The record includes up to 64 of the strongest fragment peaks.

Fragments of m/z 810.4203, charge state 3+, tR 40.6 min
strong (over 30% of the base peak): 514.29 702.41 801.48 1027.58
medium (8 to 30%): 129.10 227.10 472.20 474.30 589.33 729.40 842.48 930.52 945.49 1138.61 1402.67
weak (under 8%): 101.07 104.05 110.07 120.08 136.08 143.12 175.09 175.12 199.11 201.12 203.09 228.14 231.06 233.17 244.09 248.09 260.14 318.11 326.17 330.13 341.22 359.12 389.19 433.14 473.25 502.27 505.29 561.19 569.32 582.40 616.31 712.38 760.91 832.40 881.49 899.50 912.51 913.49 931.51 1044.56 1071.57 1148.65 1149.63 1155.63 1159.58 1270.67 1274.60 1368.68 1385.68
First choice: MEKINIICVDDQPEVLDSVLR
Match confidence: 0.99
Modified residues: none | Calculated monoisotopic mass: 2428.2342 Da | Share of listed intensity explained: 82% | Bond coverage: 16 of 20 | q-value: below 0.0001 | Species: Akkermansia muciniphila | Measured neutral mass: 2428.239 Da
Interpreted peaks:
* 101.07 = imm Q
* 104.05 = imm M
* 175.09 = int CV-CO
* 175.12 = y1
* 199.11 = int PE-CO
* 203.09 = int CV
* 227.10 = int PE
* 228.14 = int IN
* 231.06 = int DD
* 244.09 = int DQ
* 318.11 = int CVD
* 326.17 = int PEV
* 330.13 = int VDD
* 341.22 = int INI
* 359.12 = int DDQ
* 389.19 = b3
* 433.14 = int CVDD
* 473.25 = b8 2+
* 474.30 = y4
* 502.27 = b4
* 505.29 = y9-H2O 2+
* 514.29 = y9 2+
* 569.32 = y10-H2O 2+
* 589.33 = y5
* 616.31 = b5
* 702.41 = y6
* 729.40 = b6
* 801.48 = y7
* 842.48 = b7
* 912.51 = y8-H2O
* 913.49 = y8-NH3
* 930.52 = y8
* 945.49 = b8
* 1027.58 = y9
* 1044.56 = b9
* 1138.61 = y10-NH3
* 1155.63 = y10
* 1159.58 = b10
* 1270.67 = y11
* 1274.60 = b11
* 1385.68 = y12
* 1402.67 = b12

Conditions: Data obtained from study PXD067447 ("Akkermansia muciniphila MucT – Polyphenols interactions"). Sampled organism(s): Akkermansia muciniphila ATCC BAA-835. The digestion used trypsin. For these measurements the instrument was Orbitrap Exploris 480 and fragmentation was done by HCD.